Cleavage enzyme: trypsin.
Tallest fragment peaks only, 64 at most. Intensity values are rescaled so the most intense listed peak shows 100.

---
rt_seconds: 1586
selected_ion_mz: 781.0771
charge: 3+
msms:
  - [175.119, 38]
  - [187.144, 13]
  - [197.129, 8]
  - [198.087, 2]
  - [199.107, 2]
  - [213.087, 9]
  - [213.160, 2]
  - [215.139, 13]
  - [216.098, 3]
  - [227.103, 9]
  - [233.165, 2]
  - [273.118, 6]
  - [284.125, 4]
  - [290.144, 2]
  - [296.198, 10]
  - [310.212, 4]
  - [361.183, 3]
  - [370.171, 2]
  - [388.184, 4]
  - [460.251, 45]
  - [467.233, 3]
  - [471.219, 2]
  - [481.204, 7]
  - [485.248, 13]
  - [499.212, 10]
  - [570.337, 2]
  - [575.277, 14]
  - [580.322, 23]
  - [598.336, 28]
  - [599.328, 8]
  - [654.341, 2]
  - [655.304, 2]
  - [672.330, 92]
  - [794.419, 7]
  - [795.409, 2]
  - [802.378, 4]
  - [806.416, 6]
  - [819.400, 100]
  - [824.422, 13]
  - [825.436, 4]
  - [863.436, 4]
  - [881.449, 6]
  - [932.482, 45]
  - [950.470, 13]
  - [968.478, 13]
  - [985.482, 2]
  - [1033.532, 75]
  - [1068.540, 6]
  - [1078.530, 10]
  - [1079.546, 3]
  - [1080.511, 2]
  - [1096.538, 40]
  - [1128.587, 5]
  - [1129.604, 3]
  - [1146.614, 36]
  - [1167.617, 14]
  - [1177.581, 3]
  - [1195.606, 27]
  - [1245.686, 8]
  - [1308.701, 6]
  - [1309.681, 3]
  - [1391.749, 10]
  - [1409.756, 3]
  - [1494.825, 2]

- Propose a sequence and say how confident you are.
  EAQRLPEGSQVLTIFPDVADR (confidence 99%)

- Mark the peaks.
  {"175.119": "y1", "187.144": "LT-CO internal", "197.129": "LT-H2O internal", "198.087": "SQ-H2O internal", "199.107": "PE-CO internal", "213.087": "PD internal", "213.160": "VL internal", "215.139": "LT internal", "216.098": "SQ internal", "227.103": "PE internal", "273.118": "y2-NH3", "284.125": "PEG internal", "290.144": "y2", "361.183": "y3", "460.251": "y4", "467.233": "b4-H2O", "485.248": "b4", "499.212": "PEGSQ internal", "570.337": "a5", "575.277": "y5", "580.322": "b5-H2O", "598.336": "b5", "655.304": "y6-NH3", "672.330": "y6", "802.378": "y7-NH3", "806.416": "b7-H2O", "819.400": "y7", "824.422": "b7", "825.436": "b7 iso1", "863.436": "b8-H2O", "881.449": "b8", "932.482": "y8", "950.470": "b9-H2O", "968.478": "b9", "1033.532": "y9", "1068.540": "a10", "1078.530": "b10-H2O", "1079.546": "b10-H2O iso1", "1096.538": "b10", "1146.614": "y10", "1167.617": "a11", "1195.606": "b11", "1245.686": "y11", "1308.701": "b12"}

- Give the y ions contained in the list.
  y1, y2, y3, y4, y5, y6, y7, y8, y9, y10 and y11.

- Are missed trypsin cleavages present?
  1 missed, following R4.

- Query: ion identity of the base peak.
  m/z 819.400, ion y7, the last 7 residues (FPDVADR), charge 1+.